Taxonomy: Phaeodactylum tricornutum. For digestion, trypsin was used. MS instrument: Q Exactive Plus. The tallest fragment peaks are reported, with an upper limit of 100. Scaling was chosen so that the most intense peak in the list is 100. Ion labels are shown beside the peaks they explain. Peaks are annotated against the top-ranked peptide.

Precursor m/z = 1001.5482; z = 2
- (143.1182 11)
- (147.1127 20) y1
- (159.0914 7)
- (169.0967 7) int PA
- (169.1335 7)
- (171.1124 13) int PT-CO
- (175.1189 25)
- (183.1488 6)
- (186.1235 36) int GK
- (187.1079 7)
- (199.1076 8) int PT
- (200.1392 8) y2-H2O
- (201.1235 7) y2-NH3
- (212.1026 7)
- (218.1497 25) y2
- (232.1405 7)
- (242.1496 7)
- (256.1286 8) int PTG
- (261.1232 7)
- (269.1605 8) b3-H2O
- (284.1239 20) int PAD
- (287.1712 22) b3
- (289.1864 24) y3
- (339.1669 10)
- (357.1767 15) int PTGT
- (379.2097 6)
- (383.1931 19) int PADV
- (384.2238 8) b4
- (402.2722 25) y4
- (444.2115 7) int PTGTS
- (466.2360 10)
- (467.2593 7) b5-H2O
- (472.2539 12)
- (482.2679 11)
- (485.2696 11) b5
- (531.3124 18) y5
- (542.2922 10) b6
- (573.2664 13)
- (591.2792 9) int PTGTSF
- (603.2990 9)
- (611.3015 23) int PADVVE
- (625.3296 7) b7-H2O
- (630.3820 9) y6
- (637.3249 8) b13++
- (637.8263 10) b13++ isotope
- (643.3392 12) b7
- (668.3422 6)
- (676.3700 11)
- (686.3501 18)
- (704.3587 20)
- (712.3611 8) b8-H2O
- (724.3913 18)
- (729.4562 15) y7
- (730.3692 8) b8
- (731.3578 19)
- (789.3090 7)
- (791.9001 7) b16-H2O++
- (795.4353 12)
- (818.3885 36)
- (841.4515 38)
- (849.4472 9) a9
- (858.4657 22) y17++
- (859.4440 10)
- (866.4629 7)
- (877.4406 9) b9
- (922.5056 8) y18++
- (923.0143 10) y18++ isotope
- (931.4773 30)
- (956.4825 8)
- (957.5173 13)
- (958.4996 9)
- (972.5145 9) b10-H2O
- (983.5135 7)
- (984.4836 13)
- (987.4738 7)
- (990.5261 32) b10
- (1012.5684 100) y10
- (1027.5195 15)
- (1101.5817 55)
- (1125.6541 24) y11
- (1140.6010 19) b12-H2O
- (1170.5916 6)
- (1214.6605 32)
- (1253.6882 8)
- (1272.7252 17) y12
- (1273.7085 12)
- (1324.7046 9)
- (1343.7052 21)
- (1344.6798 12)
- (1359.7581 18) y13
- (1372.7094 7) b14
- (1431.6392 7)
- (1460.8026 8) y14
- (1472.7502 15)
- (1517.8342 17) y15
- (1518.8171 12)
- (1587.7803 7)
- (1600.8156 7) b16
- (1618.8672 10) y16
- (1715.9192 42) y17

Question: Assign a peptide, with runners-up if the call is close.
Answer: {"TGKPTGTSFLPADVVELAAK": 0.99}
Further peaks fit a co-eluting peptide: VYSSNEAILADPLNEVNR (2+), giving 175.1189 -> y1 | 841.4515 -> y7 | 956.4825 -> y8 | 1027.5195 -> y9 | 1253.6882 -> y11